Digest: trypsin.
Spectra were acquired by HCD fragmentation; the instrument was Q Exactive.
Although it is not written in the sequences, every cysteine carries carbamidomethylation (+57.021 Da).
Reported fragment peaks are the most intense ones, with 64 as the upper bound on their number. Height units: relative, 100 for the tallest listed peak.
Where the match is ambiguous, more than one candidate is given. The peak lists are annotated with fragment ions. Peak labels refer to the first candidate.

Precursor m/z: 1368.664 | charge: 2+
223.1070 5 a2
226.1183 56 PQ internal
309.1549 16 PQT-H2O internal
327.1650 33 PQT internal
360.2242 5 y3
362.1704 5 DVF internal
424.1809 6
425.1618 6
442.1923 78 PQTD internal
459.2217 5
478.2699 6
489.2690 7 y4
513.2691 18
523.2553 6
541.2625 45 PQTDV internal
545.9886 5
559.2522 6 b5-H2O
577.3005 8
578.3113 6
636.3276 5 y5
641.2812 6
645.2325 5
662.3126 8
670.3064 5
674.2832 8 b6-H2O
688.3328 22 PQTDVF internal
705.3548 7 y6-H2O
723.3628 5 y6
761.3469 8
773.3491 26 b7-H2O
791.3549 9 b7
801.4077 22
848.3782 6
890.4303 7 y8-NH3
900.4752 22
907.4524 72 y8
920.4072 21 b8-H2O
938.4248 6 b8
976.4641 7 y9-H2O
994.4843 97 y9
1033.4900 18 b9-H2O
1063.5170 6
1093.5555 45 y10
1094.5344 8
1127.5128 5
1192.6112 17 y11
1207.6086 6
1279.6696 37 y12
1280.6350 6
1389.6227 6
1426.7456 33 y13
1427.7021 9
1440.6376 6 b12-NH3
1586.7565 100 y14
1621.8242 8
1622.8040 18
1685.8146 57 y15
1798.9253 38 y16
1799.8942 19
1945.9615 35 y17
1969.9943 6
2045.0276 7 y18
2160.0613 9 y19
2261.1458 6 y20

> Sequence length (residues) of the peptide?
24 residues long.

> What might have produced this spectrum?
  SYPQTDVFLVCFSVVSPSSFENVK, 99%

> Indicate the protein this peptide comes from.
Cell division control protein 42 homolog (CDC42, A0A674HP54), residues 71 to 94.

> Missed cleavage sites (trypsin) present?
There are none.